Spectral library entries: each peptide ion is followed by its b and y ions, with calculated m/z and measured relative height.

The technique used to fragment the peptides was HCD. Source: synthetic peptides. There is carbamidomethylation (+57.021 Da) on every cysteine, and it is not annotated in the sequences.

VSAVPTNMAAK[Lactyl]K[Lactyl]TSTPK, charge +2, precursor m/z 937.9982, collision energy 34
picco 147.11 int. 24 "y1"
picco 187.11 int. 9 "b2"
picco 244.17 int. 35 "y2"
picco 258.14 int. 65 "b3"
picco 345.21 int. 8 "y3"
picco 357.21 int. 11 "b4"
picco 533.29 int. 13 "y5"
picco 733.41 int. 26 "y6"
picco 759.90 int. 9 "y13++"
picco 933.53 int. 18 "y7"
picco 1004.56 int. 26 "y8"
picco 1075.60 int. 27 "y9"
picco 1206.64 int. 10 "y10"
picco 1320.68 int. 18 "y11"
picco 1421.73 int. 10 "y12"
picco 1518.78 int. 100 "y13"

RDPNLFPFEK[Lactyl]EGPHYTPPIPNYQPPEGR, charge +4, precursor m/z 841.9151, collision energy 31
picco 175.12 int. 8 "y1"
picco 181.10 int. 5 "y3++"
picco 229.62 int. 1 "y4++"
picco 232.14 int. 7 "y2"
picco 272.14 int. 15 "b2"
picco 278.15 int. 25 "y5++"
picco 342.18 int. 2 "y6++"
picco 361.18 int. 2 "y3"
picco 372.20 int. 3 "b6++"
picco 420.72 int. 1 "b7++"
picco 458.24 int. 22 "y4"
picco 483.23 int. 5 "b4"
picco 494.26 int. 1 "b8++"
picco 529.26 int. 46 "y9++"
picco 555.29 int. 100 "y5"
picco 585.80 int. 1 "y10++"
picco 596.32 int. 22 "b5"
picco 658.84 int. 1 "b10++"
picco 683.35 int. 15 "y6"
picco 700.01 int. 3 "b17+++"
picco 723.36 int. 1 "b11++"
picco 732.36 int. 6 "b18+++"
picco 733.38 int. 2 "y13++"
picco 743.38 int. 28 "b6"
picco 751.87 int. 2 "b12++"
picco 800.39 int. 1 "b13++"
picco 802.40 int. 2 "b20+++"
picco 846.41 int. 13 "y7"
picco 868.92 int. 7 "b14++"
picco 894.77 int. 2 "b22+++"
picco 937.46 int. 7 "b23+++"
picco 950.45 int. 8 "b15++"
picco 960.45 int. 3 "y8"
picco 987.50 int. 8 "b8"
picco 999.49 int. 1 "y25+++"
picco 1000.98 int. 31 "b16++"
picco 1049.51 int. 5 "b17++"
picco 1057.51 int. 33 "y9"
picco 1098.03 int. 3 "b18++"
picco 1116.55 int. 4 "b9"
picco 1154.57 int. 26 "b19++"
picco 1170.59 int. 1 "y10"
picco 1189.57 int. 1 "y20++"
picco 1267.64 int. 2 "y11"
picco 1316.66 int. 2 "b10"
picco 1341.65 int. 2 "b22++"
picco 1364.70 int. 2 "y12"
picco 1445.71 int. 1 "b11"
picco 1465.74 int. 1 "y13"
picco 1736.84 int. 1 "b14"
picco 1919.94 int. 1 "y17"

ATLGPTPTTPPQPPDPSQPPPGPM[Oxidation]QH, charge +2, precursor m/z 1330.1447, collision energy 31
picco 156.08 int. 5 "y1"
picco 173.09 int. 9 "b2"
picco 284.14 int. 3 "y2"
picco 343.20 int. 5 "b4"
picco 431.17 int. 16 "y3"
picco 528.22 int. 3 "y4"
picco 541.30 int. 14 "b6"
picco 638.35 int. 5 "b7"
picco 682.30 int. 5 "y6"
picco 739.40 int. 22 "b8"
picco 779.35 int. 4 "y7"
picco 840.45 int. 32 "b9"
picco 876.40 int. 100 "y8"
picco 910.43 int. 19 "y17++"
picco 937.50 int. 14 "b10"
picco 960.95 int. 12 "y18++"
picco 1159.05 int. 10 "y22++"
picco 1162.61 int. 15 "b12"
picco 1188.55 int. 3 "y11"
picco 1400.63 int. 5 "y13"
picco 1471.74 int. 5 "b15"
picco 1497.68 int. 17 "y14"
picco 1819.84 int. 7 "y17"